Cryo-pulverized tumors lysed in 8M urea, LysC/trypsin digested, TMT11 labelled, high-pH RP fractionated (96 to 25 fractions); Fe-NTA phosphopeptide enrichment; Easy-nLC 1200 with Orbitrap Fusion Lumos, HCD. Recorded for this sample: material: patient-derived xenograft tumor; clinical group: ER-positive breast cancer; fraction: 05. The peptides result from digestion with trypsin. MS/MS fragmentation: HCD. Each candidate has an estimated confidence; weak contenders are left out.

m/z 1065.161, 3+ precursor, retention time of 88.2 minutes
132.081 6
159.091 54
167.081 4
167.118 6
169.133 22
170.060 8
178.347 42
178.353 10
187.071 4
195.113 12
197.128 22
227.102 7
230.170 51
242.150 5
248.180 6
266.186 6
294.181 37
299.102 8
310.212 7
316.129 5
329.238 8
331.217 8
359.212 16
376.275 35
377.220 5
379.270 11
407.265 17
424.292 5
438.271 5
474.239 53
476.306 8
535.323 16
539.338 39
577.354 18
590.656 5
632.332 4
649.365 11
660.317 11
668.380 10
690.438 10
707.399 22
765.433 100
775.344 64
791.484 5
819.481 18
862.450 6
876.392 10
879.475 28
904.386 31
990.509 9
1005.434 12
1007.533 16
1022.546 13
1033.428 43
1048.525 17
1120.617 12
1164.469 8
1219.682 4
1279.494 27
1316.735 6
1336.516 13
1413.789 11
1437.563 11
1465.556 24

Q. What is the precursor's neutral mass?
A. That works out to 3192.461 Da: (m/z − 1.00728) × 3.

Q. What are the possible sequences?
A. [+229.1629]-EDWDEEMDGEWEPPVIQNPEYK[+229.1629] [0.99]

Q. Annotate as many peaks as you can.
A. 376.275 = y(1) | 539.338 = y(2) | 668.380 = y(3) | 765.433 = y(4) | 879.475 = y(5) | 1007.533 = y(6) | 1120.617 = y(7) | 1219.682 = y(8) | 1316.735 = y(9) | 1413.789 = y(10) | 707.399 = y(10) 2+ | 359.212 = b(1) | 474.239 = b(2) | 660.317 = b(3) | 775.344 = b(4) | 904.386 = b(5) | 1033.428 = b(6) | 1164.469 = b(7) | 1279.494 = b(8) | 1336.516 = b(9) | 1465.556 = b(10) | 862.450 = y(5)-NH3 | 990.509 = y(6)-NH3 | 331.217 = a(1) | 876.392 = a(5) | 1005.434 = a(6) | 1437.563 = a(10) | 167.118 = internal PP-CO | 169.133 = internal PV-CO | 187.071 = internal GE | 195.113 = internal PP | 197.128 = internal PV | 227.102 = internal EP | 242.150 = internal IQ | 294.181 = internal PPV | 310.212 = internal PVI | 316.129 = internal EW | 407.265 = internal PPVI | 438.271 = internal PVIQ | 535.323 = internal PPVIQ | 649.365 = internal PPVIQN | 159.091 = immonium W | 230.170 = cleaved tag

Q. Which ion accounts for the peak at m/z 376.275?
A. The ion y(1) accounts for m/z 376.275: the last residue (K), charge 1+.

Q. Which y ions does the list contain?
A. y1, y2, y3, y4, y5, y6, y7, y8, y9 and y10.

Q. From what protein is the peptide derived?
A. Calreticulin (CALR, P27797, Homo sapiens), residues 251 to 272 (not unique: other genes encoding it, 1).

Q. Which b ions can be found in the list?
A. b1, b2, b3, b4, b5, b6, b7, b8, b9 and b10.